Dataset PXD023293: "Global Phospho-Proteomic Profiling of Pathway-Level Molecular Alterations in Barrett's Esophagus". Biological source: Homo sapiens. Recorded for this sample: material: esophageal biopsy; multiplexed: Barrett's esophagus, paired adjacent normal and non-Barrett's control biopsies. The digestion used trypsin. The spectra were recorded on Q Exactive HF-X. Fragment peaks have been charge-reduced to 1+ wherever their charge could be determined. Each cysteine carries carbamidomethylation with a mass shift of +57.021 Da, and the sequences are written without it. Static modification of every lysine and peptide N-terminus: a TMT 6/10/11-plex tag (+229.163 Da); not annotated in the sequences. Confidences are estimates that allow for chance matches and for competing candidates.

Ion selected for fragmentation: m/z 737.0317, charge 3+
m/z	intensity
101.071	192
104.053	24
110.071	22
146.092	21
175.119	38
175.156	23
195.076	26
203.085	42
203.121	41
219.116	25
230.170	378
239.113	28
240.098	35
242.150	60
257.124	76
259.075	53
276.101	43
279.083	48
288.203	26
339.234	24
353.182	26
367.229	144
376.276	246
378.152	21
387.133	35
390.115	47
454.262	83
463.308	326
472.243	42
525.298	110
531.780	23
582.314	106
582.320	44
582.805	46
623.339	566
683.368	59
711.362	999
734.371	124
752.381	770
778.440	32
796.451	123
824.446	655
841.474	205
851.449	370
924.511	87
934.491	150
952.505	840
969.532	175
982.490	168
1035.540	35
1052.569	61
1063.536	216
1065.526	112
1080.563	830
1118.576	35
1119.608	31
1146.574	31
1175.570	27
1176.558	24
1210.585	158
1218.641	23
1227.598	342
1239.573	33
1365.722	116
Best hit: HSAGELQQM[Oxidation]MVECSK 0.99
Modified residues: oxidation on M9 | Formula: C85[13C]8H155N23[15N]2O30S3 | Calculated mass: 2208.0743 Da | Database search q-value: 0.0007 | Source protein: Carnitine O-palmitoyltransferase 2, mitochondrial (CPT2, P23786) | Organism: Homo sapiens | Precursor neutral mass: 2208.073 Da
Identified fragments: 101.071 Q immonium, 104.053 M immonium, 110.071 H immonium, 230.170 intact tag, 242.150 internal LQ, 257.124 internal QQ, 276.101 internal QM[Oxidation], 279.083 internal M[Oxidation]M, 339.234 a1, 367.229 b1, 376.276 y1, 378.152 internal M[Oxidation]MV, 454.262 b2, 463.308 y2, 525.298 b3, 531.780 b8-H2O^2+, 582.320 b4, 623.339 y3, 683.368 a5, 711.362 b5, 734.371 y4-H2O, 752.381 y4, 796.451 a6, 824.446 b6, 851.449 y5, 924.511 a7, 934.491 b7-H2O, 952.505 b7, 982.490 y6, 1052.569 a8, 1063.536 b8-NH3, 1065.526 y7-CH4SO, 1080.563 b8, 1227.598 b9, 1239.573 y8-H2O